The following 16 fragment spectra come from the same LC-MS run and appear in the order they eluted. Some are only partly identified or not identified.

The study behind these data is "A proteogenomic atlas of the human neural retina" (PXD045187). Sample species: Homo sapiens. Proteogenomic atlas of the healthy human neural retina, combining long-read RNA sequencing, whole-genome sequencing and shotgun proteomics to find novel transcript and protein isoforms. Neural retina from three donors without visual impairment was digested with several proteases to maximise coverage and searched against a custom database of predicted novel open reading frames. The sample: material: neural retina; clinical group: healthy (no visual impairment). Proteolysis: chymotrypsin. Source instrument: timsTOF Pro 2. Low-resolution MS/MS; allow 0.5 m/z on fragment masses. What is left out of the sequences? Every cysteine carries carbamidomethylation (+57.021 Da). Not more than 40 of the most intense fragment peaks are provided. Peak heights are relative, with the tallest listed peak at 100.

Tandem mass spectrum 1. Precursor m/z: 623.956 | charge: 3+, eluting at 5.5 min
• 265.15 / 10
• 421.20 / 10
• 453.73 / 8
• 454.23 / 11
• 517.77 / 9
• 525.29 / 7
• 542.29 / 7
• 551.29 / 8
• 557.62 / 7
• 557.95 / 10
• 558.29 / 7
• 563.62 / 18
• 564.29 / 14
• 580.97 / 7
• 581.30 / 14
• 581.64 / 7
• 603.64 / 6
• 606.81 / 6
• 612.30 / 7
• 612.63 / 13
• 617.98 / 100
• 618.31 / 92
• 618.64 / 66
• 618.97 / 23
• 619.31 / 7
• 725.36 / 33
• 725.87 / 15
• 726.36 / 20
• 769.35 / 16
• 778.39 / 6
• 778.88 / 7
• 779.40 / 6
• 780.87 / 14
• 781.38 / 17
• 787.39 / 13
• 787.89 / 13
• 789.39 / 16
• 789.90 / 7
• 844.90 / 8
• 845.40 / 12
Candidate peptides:
#1 EYQGKTEKHESQKDY 98%
PTMs: none; Theoretical neutral mass: 1868.8541 Da; Neutral mass: 1868.846 Da
Labelled peaks:
m/z 769.35: y(6)
m/z 453.73: y(7)^2
m/z 517.77: y(8)^2
m/z 725.36: y(12)^2
m/z 789.39: y(13)^2
m/z 581.30: y(14)^3
m/z 421.20: b(3)
m/z 551.29: b(9)^2
m/z 787.39: b(13)^2
m/z 844.90: b(14)^2
m/z 542.29: b(9)-18^2
m/z 606.81: b(10)-18^2
m/z 778.39: b(13)-18^2
m/z 265.15: a(2)
m/z 617.98: precursor-18^3

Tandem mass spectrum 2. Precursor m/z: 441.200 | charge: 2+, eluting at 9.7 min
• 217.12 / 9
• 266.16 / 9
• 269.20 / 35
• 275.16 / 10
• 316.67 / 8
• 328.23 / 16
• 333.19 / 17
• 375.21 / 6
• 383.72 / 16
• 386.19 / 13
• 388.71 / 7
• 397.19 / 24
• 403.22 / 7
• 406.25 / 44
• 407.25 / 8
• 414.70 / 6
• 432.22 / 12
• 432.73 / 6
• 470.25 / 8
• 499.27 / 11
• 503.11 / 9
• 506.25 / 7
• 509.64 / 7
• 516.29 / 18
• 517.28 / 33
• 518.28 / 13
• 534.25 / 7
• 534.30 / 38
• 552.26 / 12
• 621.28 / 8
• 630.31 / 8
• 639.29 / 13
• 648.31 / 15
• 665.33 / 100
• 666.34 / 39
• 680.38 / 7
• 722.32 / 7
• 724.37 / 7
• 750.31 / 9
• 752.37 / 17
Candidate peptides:
#1 DTMQHHL 99%
PTMs: none; Theoretical neutral mass: 880.3861 Da; Neutral mass: 880.385 Da
Labelled peaks:
m/z 269.20: y(2)
m/z 406.25: y(3)
m/z 534.30: y(4)
m/z 665.33: y(5)
m/z 333.19: y(5)^2
m/z 383.72: y(6)^2
m/z 217.12: b(2)
m/z 750.31: b(6)
m/z 516.29: y(4)-18
m/z 517.28: y(4)-17
m/z 648.31: y(5)-17
m/z 722.32: a(6)
m/z 432.22: precursor-18^2
m/z 407.25: y(3) 13C
m/z 518.28: y(4)-17 13C
m/z 666.34: y(5) 13C

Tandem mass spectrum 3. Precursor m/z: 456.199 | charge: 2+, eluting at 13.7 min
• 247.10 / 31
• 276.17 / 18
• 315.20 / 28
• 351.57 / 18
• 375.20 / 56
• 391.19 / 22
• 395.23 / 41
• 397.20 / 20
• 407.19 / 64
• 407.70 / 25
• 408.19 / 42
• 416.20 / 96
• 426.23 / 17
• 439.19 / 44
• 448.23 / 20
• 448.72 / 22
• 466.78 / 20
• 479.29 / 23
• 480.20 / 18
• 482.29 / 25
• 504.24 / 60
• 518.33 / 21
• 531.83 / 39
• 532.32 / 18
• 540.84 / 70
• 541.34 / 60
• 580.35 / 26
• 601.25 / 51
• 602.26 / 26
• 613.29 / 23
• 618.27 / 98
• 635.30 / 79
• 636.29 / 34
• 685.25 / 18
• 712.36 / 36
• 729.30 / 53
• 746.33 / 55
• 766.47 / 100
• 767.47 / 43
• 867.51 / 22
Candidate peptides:
#1 KMDENQF 65%
Neutral mass: 910.383 Da
Labelled peaks:
m/z 375.20: b(3)
m/z 504.24: b(4)
m/z 618.27: b(5)
m/z 746.33: b(6)
m/z 276.17: y(2)-18
m/z 391.19: y(3)-17

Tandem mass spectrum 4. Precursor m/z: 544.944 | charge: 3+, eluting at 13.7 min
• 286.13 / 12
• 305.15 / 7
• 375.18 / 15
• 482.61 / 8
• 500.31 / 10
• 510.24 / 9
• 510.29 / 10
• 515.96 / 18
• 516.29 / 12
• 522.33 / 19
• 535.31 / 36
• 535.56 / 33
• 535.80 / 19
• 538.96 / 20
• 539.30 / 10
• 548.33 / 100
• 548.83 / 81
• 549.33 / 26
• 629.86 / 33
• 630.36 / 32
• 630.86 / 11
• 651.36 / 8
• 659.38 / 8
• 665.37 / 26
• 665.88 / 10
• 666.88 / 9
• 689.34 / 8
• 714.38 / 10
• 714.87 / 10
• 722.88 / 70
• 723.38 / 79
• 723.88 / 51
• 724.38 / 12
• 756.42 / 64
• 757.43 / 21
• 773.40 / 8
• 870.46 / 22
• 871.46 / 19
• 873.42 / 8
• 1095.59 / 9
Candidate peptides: unassigned
Neutral mass: 1631.810 Da

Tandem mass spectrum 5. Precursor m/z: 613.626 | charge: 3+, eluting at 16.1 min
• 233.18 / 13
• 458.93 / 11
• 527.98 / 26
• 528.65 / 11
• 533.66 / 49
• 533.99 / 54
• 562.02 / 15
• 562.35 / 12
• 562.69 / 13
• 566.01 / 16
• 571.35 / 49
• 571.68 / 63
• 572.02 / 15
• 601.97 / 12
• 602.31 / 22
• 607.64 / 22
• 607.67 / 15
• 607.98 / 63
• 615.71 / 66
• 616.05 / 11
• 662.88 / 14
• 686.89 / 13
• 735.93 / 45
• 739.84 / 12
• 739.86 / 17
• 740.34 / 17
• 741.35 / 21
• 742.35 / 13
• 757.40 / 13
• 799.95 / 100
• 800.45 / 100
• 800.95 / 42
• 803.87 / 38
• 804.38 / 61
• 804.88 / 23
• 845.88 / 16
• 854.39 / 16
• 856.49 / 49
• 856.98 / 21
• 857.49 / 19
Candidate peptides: unassigned
Neutral mass: 1837.856 Da

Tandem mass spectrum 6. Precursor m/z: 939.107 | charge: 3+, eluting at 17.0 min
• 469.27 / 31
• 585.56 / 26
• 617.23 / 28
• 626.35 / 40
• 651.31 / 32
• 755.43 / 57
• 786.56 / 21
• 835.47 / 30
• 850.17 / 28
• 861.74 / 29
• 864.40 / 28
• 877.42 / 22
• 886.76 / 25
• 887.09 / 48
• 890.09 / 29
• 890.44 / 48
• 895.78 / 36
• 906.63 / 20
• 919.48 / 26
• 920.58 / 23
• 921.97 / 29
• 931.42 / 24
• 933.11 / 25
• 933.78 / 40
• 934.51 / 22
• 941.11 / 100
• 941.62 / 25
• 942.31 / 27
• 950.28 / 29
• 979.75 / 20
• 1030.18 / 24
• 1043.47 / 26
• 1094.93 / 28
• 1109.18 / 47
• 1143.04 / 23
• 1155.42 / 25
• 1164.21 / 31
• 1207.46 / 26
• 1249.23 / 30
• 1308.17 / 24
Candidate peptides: no reliable match
Neutral mass: 2814.299 Da

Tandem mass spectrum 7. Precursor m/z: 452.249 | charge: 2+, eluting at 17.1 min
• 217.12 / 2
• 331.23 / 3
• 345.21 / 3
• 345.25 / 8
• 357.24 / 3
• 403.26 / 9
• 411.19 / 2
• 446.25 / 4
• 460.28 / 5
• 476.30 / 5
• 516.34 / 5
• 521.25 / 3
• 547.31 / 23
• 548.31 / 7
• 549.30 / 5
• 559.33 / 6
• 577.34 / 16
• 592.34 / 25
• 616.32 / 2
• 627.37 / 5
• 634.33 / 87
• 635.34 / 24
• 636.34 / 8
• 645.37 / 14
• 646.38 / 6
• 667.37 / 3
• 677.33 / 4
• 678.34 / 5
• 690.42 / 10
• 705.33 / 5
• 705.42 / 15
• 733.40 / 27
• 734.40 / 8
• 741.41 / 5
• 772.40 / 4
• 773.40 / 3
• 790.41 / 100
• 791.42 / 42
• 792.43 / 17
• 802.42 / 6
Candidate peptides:
#1 IGVSSDRGL 99%
PTMs: none; Theoretical neutral mass: 902.4821 Da; Neutral mass: 902.483 Da
Labelled peaks:
m/z 345.25: y(3)
m/z 460.28: y(4)
m/z 547.31: y(5)
m/z 634.33: y(6)
m/z 733.40: y(7)
m/z 790.41: y(8)
m/z 357.24: b(4)
m/z 559.33: b(6)
m/z 616.32: y(6)-18
m/z 548.31: y(5) 13C
m/z 635.34: y(6) 13C
m/z 734.40: y(7) 13C
m/z 791.42: y(8) 13C

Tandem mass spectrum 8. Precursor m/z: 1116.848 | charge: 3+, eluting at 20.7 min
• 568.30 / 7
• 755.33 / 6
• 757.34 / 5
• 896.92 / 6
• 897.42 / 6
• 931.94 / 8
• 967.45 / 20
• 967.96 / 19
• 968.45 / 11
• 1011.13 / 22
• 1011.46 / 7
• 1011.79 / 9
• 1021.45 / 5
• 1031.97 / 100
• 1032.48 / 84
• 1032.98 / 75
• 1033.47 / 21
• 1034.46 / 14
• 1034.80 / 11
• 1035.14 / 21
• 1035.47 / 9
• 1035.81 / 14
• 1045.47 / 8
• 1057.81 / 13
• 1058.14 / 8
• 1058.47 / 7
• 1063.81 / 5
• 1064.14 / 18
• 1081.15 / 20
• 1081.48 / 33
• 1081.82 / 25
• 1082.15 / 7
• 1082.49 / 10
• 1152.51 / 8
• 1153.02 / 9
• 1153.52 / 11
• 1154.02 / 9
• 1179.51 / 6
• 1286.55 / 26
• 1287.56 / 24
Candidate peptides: unidentified
Neutral mass: 3347.522 Da

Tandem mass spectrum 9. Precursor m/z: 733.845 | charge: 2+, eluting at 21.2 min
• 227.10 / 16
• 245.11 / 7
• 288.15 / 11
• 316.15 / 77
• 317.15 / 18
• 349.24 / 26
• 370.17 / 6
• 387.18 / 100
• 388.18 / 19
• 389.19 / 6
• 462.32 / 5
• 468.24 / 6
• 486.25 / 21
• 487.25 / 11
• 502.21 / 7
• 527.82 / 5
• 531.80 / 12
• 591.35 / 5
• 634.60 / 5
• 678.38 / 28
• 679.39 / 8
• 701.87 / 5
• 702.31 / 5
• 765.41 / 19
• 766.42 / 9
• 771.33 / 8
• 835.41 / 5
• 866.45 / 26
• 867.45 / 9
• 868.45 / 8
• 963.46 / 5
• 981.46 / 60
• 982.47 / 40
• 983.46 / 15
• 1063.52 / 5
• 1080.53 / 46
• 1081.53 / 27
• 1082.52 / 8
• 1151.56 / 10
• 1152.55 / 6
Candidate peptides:
#1 STTPVDTSTPATTST 90%
PTMs: none; Theoretical neutral mass: 1465.6784 Da; Neutral mass: 1465.675 Da
Labelled peaks:
m/z 678.38: y(7)
m/z 765.41: y(8)
m/z 866.45: y(9)
m/z 981.46: y(10)
m/z 1080.53: y(11)
m/z 387.18: b(4)
m/z 486.25: b(5)
m/z 702.31: b(7)
m/z 462.32: y(5)-18
m/z 963.46: y(10)-18
m/z 370.17: b(4)-17
m/z 468.24: b(5)-18
m/z 771.33: b(8)-18
m/z 388.18: b(4) 13C
m/z 679.39: y(7) 13C
m/z 766.42: y(8) 13C
m/z 867.45: y(9) 13C
m/z 982.47: y(10) 13C
m/z 1081.53: y(11) 13C

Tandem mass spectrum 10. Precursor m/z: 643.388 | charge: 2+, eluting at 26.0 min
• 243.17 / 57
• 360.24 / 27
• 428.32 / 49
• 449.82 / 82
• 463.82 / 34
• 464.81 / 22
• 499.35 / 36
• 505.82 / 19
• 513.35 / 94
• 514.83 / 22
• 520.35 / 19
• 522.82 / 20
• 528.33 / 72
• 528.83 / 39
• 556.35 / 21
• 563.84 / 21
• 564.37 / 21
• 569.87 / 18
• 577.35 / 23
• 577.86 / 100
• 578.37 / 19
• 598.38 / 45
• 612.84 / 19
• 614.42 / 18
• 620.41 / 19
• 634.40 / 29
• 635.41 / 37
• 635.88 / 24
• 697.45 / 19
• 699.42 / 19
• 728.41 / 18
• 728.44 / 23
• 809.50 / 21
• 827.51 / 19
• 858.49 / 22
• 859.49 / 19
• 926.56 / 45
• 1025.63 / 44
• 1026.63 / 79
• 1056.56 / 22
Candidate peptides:
#1 KSLVGKDVVVEL 90%
PTMs: none; Theoretical neutral mass: 1284.7653 Da; Neutral mass: 1284.761 Da
Labelled peaks:
m/z 360.24: y(3)
m/z 858.49: y(8)
m/z 428.32: b(4)
m/z 728.44: b(7)
m/z 827.51: b(8)
m/z 926.56: b(9)
m/z 463.82: b(9)^2
m/z 1025.63: b(10)
m/z 513.35: b(10)^2
m/z 577.86: b(11)^2
m/z 809.50: b(8)-18
m/z 634.40: precursor-18^2

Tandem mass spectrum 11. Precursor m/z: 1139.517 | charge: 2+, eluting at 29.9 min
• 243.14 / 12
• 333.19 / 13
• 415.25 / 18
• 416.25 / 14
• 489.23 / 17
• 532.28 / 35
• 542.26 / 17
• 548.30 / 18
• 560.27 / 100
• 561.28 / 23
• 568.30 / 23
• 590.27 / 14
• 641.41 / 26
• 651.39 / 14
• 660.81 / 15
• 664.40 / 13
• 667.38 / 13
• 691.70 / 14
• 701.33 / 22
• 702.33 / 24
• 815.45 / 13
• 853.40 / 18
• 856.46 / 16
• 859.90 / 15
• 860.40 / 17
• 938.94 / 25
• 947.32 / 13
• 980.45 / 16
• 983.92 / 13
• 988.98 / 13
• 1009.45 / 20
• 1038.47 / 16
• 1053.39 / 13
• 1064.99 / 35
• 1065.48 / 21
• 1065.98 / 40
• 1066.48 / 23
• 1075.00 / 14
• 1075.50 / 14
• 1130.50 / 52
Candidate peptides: unassigned
Neutral mass: 2277.019 Da

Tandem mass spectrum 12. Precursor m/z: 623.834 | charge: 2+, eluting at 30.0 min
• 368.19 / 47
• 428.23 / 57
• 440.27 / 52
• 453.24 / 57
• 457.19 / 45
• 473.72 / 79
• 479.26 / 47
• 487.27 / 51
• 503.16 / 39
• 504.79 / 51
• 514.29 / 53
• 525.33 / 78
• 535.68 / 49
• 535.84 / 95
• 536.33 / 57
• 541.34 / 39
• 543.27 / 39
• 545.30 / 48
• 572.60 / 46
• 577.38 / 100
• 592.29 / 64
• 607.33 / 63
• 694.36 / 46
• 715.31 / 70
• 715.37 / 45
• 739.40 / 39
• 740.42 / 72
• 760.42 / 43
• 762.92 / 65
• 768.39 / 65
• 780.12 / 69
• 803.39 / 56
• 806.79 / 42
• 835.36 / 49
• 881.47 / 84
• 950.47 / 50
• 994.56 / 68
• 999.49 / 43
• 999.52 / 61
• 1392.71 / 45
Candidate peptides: not identified
Neutral mass: 1245.653 Da

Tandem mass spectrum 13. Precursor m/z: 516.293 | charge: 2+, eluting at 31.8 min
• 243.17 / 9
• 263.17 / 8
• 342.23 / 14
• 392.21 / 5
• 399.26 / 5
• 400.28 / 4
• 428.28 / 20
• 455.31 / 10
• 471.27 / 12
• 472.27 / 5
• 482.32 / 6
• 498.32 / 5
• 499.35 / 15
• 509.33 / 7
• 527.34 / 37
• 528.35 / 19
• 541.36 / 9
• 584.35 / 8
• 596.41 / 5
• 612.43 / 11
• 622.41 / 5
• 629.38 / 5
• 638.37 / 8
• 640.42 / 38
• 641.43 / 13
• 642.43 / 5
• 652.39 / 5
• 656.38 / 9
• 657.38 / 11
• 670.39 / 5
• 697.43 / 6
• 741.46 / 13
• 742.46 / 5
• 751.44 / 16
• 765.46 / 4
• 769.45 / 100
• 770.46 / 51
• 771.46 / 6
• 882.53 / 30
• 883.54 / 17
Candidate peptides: no confident match
Neutral mass: 1030.571 Da

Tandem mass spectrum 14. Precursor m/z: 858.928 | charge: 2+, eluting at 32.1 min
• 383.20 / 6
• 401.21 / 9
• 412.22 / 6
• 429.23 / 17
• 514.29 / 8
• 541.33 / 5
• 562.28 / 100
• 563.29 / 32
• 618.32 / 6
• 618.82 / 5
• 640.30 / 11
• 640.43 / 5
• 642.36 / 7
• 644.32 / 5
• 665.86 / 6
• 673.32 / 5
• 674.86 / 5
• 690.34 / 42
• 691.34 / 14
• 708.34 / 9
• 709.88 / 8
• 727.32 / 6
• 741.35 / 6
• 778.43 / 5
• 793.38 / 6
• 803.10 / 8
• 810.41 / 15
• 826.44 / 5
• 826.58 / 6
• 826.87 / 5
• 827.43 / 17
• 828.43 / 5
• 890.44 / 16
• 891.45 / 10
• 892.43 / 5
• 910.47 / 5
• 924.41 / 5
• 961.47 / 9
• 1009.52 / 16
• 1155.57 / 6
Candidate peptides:
#1 NATNIELATVQPGQNF 90%
PTMs: none; Theoretical neutral mass: 1715.8479 Da; Neutral mass: 1715.841 Da
Labelled peaks:
m/z 562.28: y(5)
m/z 690.34: y(6)
m/z 890.44: y(8)
m/z 961.47: y(9)
m/z 401.21: b(4)
m/z 514.29: b(5)
m/z 827.43: b(8)
m/z 1155.57: b(11)
m/z 673.32: y(6)-17
m/z 383.20: b(4)-18
m/z 810.41: b(8)-17
m/z 910.47: b(9)-18
m/z 1009.52: b(10)-18
m/z 563.29: y(5) 13C
m/z 691.34: y(6) 13C
m/z 828.43: b(8) 13C
m/z 891.45: y(8) 13C

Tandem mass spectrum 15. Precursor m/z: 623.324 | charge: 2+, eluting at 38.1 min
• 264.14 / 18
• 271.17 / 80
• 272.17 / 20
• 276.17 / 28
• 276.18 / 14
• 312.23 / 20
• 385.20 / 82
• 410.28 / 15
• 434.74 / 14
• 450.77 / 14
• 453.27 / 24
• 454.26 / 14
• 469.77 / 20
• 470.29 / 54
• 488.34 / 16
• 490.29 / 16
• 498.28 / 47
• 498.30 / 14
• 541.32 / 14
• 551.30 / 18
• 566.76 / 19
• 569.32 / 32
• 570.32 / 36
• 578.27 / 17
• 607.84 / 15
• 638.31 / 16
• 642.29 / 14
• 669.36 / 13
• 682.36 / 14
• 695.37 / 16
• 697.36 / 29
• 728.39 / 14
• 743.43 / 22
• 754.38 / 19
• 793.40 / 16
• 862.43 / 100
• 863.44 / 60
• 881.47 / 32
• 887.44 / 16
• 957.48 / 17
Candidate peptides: no reliable match
Neutral mass: 1244.633 Da

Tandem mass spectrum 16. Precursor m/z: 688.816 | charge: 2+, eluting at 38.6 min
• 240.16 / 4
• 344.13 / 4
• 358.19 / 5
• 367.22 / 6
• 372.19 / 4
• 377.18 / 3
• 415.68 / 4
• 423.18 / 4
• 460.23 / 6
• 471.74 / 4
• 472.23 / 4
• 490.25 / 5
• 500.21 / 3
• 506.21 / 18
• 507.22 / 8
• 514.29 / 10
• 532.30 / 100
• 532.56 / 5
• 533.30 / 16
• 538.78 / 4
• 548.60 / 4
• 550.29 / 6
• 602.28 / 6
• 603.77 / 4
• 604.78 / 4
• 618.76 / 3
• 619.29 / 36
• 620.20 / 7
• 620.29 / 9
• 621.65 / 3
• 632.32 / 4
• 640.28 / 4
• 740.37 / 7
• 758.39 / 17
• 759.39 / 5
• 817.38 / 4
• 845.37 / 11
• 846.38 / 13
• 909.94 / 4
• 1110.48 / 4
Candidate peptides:
#1 NFDELPEPPATF 90%
PTMs: none; Theoretical neutral mass: 1375.6296 Da; Neutral mass: 1375.617 Da
Labelled peaks:
m/z 532.30: y(5)
m/z 758.39: y(7)
m/z 377.18: b(3)
m/z 506.21: b(4)
m/z 619.29: b(5)
m/z 845.37: b(7)
m/z 1110.48: b(10)
m/z 514.29: y(5)-18
m/z 740.37: y(7)-18
m/z 602.28: b(5)-17
m/z 817.38: a(7)
m/z 507.22: b(4) 13C
m/z 620.20: b(5) 13C
m/z 759.39: y(7) 13C